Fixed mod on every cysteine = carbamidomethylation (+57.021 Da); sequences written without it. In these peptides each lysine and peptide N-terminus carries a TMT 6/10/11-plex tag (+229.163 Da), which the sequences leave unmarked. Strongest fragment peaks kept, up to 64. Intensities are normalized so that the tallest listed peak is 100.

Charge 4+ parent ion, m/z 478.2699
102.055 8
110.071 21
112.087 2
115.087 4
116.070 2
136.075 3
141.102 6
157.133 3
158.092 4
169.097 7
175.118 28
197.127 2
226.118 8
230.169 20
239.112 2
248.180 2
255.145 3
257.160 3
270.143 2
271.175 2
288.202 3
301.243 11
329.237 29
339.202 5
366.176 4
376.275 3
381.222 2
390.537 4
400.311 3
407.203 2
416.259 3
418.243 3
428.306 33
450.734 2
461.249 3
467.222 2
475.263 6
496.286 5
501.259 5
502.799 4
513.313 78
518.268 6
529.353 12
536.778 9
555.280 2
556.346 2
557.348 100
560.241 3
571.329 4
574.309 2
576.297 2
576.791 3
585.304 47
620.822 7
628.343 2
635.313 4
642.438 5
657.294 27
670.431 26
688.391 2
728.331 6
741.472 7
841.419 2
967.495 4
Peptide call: VVEIAPATHLDPQLR, carrying a sodium ion in place of a proton (+21.982 Da) at an undetermined site, 90%
Observed mass: 1909.050 Da
Peak labels: 175.12 [y1 +R] | 288.20 [y2 +L] | 416.26 [y3 +Q] | 513.31 [y4 +P] | 257.16 [y4++] | 450.73 [y7++ +HLD(na)] | 501.26 [y8++ +T] | 536.78 [y9++ +A] | 585.30 [y10++ +P] | 390.54 [y10+++] | 620.82 [y11++ +A] | 329.24 [b1 +V] | 428.31 [b2 +V] | 557.35 [b3 +E] | 670.43 [b4 +I] | 741.47 [b5 +A] | 158.09 [y1-NH3] | 271.18 [y2-NH3] | 496.29 [y4-NH3] | 576.30 [y10-H2O++] | 576.79 [y10-NH3++] | 301.24 [a1] | 400.31 [a2] | 529.35 [a3] | 642.44 [a4] | 141.10 [internal AP-CO] | 169.10 [internal AP] | 226.12 [internal PQ] | 239.11 [internal TH] | 270.14 [internal PAT] | 339.20 [internal PQL] | 407.20 [internal PATH] | 657.29 [internal PATHLD(na)] | 102.06 [imm. E] | 110.07 [imm. H] | 112.09 [imm. R-NH3] | 230.17 [whole tag]

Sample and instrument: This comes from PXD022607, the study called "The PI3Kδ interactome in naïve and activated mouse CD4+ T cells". Sample: Mus musculus. Conditions of this sample: material: CD4+ T cell blasts; extract: streptavidin affinity purification; mixed: p110δ-AviTag vs control pull-down, unstimulated vs TCR-stimulated. Protein cleavage by trypsin. Instrument: Q Exactive Plus; fragmentation: HCD.